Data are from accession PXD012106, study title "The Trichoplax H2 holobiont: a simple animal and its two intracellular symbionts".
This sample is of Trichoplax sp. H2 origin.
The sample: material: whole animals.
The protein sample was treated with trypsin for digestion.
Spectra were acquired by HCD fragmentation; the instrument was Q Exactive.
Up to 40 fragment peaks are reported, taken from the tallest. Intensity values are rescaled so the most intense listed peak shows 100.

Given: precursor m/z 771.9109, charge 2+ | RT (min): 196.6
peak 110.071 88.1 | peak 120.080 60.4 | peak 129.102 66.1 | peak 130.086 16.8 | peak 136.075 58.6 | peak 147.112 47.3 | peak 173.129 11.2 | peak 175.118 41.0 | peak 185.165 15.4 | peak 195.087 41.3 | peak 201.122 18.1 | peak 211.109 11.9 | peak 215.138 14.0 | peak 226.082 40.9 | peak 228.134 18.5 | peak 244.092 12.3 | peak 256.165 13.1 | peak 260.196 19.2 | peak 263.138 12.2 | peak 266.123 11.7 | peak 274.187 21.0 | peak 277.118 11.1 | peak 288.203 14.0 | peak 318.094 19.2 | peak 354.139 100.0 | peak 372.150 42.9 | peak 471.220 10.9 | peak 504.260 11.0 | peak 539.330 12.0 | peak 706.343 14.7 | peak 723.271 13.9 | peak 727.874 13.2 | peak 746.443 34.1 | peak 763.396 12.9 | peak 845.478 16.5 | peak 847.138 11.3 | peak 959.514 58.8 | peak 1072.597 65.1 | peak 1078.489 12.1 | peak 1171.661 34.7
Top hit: ENQVLNEESIVLR (confident, 99%)
PTMs: none | Chemical formula: C65H111N19O24 | Intensity explained: 39%
Fragment ions:
b3-H2O 354.14
y9 1072.60
y8 959.51
b3 372.15
y1 175.12
b2-H2O 226.08
y10 1171.66
y7 845.48
y2 288.20
p-NH3++ 763.40
b2 244.09
b4 471.22